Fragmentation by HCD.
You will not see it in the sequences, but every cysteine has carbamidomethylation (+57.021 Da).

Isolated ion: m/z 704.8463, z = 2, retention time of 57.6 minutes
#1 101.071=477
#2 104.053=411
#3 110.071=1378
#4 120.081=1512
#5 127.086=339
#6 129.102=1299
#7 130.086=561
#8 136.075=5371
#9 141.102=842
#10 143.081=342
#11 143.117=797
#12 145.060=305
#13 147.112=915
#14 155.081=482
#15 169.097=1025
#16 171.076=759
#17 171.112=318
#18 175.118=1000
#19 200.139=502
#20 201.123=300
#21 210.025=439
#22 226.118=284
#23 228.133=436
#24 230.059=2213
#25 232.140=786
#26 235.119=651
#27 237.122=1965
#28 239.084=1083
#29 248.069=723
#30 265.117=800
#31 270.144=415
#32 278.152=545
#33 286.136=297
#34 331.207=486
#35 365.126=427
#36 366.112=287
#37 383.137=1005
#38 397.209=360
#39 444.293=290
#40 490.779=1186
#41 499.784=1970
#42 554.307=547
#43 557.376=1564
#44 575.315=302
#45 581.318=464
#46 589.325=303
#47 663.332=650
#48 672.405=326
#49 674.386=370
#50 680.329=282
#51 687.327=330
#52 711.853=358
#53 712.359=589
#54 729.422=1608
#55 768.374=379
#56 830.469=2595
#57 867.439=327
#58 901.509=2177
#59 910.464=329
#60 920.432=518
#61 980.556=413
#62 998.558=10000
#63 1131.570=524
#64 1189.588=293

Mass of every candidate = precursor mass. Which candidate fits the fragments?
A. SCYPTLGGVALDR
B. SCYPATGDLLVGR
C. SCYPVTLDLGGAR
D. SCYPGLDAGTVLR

Best fit: B

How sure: high
Labelled peaks: 175.118 [y1], 232.140 [y2], 331.207 [y3], 444.293 [y4], 557.376 [y5], 672.405 [y6], 729.422 [y7], 830.469 [y8], 901.509 [y9], 998.558 [y10], 499.784 [y10²⁺], 581.318 [y11²⁺], 248.069 [b2], 980.556 [y10-H2O], 490.779 [y10-H2O²⁺], 230.059 [b2-H2O], 383.137 [a3], 141.102 [int PA-CO], 169.097 [int PA], 270.144 [int PAT], 136.075 [immonium Y]